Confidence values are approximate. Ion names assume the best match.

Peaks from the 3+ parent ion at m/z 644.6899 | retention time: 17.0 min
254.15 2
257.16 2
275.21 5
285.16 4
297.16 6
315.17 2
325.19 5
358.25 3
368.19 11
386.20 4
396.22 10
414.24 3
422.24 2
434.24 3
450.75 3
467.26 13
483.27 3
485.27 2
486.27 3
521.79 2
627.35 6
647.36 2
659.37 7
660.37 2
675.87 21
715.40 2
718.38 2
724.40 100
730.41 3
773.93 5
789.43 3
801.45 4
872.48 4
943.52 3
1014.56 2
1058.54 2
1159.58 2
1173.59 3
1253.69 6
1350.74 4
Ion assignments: 275.21: y2 +KK | 659.37: y6 | 730.41: y7 +A | 801.45: y8 +A | 872.48: y9 +A | 943.52: y10 +A | 1014.56: y11 +A | 1253.69: y14 +PAA | 627.35: y14^2 | 1350.74: y15 +P | 675.87: y15^2 | 724.40: y16^2 +P | 773.93: y17^2 +V | 285.16: b4 | 386.20: b5 +T | 485.27: b6 +V | 715.40: y16-18^2 | 368.19: b5-18 | 467.26: b6-18 | 257.16: a4 | 315.17: internal AAAT | 434.24: internal PPPAA
Likeliest peptide: AAAATVPPPAAAAAAAPATDKK (confidence 0.99)
Mods: none
Monoisotopic mass: 1931.0476 Da
Error: +0.1 ppm
Explained intensity: 78%
Bond coverage: 12 of 21
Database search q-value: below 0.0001
Source protein: DUF481 domain-containing protein (MXAN_6090, Q1CZE8)
Protein's organism: Myxococcus xanthus
Observed mass: 1931.048 Da
Stretches of unproven order: P9-A11, P17-D20

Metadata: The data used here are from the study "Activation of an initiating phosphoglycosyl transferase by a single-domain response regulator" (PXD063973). In terms of species, the sample is from Myxococcus xanthus DK 1622. Recorded for this sample: strain: DK1622 background; material: cells. Proteins were digested with trypsin. Mass spectrometer Orbitrap Exploris 480, fragmentation HCD.